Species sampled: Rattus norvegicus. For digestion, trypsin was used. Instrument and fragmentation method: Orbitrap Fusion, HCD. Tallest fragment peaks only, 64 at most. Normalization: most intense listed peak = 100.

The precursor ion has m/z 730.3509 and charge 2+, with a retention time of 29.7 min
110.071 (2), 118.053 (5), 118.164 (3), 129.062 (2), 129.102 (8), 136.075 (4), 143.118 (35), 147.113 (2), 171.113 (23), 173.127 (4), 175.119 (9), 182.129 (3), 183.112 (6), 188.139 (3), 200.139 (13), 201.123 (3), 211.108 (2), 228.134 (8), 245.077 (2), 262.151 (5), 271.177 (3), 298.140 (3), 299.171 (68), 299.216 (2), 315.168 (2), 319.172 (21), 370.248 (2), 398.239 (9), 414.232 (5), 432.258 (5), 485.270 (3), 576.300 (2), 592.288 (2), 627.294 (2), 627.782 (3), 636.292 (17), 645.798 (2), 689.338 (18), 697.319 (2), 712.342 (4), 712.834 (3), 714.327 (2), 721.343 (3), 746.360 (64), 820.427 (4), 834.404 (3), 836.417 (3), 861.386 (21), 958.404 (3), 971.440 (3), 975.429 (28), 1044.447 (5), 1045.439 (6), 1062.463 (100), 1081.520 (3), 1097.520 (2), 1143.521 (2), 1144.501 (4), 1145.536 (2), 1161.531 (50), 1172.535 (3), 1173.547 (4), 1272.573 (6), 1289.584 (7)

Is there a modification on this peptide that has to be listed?
Yes, modified as follows: carbamidomethylation on C10.

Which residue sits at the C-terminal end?
Arginine [R].

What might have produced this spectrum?
- GIQVSNDGPC[+57.0215]LGSR - 0.99

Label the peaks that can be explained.
1062.463 = y(10) | 299.171 = b(3) | 746.360 = y(7) | 1161.531 = y(11) | 143.118 = a(2) | 975.429 = y(9) | 171.113 = b(2) | 319.172 = y(3) | 861.386 = y(8) | 689.338 = y(6) | 636.292 = y(12)-18^2+ | 200.139 = int QV-28 | 175.119 = y(1) | 398.239 = b(4) | 228.134 = int QV | 1289.584 = y(12) | 1045.439 = y(10)-17 | 1272.573 = y(12)-17 | 432.258 = y(4) | 1044.447 = y(10)-18 | 262.151 = y(2) | 1144.501 = y(11)-17 | 958.404 = y(9)-17 | 721.343 = p-18^2+ | 271.177 = a(3) | 485.270 = b(5) | 592.288 = y(5) | 1143.521 = y(11)-18 | 697.319 = b(7)-17 | 315.168 = int QVS